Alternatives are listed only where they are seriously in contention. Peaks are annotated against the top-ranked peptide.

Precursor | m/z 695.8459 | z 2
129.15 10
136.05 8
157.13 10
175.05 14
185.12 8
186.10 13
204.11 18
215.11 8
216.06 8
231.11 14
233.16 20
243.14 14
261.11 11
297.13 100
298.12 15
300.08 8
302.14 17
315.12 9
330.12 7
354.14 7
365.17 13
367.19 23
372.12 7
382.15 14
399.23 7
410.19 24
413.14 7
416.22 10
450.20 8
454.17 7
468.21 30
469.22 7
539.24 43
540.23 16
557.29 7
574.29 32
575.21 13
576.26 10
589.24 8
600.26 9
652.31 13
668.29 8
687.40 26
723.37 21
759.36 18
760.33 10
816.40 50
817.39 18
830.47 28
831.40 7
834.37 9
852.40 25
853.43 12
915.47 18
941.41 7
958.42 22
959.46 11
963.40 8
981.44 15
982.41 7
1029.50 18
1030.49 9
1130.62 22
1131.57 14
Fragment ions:
297.13	b(3)
539.24	y(5) or b(5)
468.21	y(4)
852.40	y(8) or b(8)
410.19	b(4)
367.19	y(3)
723.37	y(7)
204.11	y(2)
981.44	y(9)
382.15	a(4)
186.10	y(2)-H2O
652.31	y(6)
129.15	y(1)-H2O
834.37	b(8)-H2O or y(8)-H2O
450.20	y(4)-H2O
136.05	immonium Y
668.29	b(6)
982.41	y(9) iso1
469.22	y(4) iso1
Candidates, best first: {"(-17.03)-QGQLEEAIATYGK": 0.99}
Modified residues: cyclisation to pyroglutamate on the N-terminus | Molecular formula: C61H95N15O22 | Error: -0.3 ppm | Matched intensity: 39% | Bond coverage: 7 of 12 | Species: Trichodesmium erythraeum

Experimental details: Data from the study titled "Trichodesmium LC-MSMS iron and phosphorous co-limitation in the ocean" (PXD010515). The sample material stems from Trichodesmium erythraeum IMS101. Conditions of this sample: strain: IMS101. Proteins were subjected to digestion with trypsin. For these measurements the instrument was Orbitrap Fusion. MS2 resolution: low (0.5 m/z tolerance).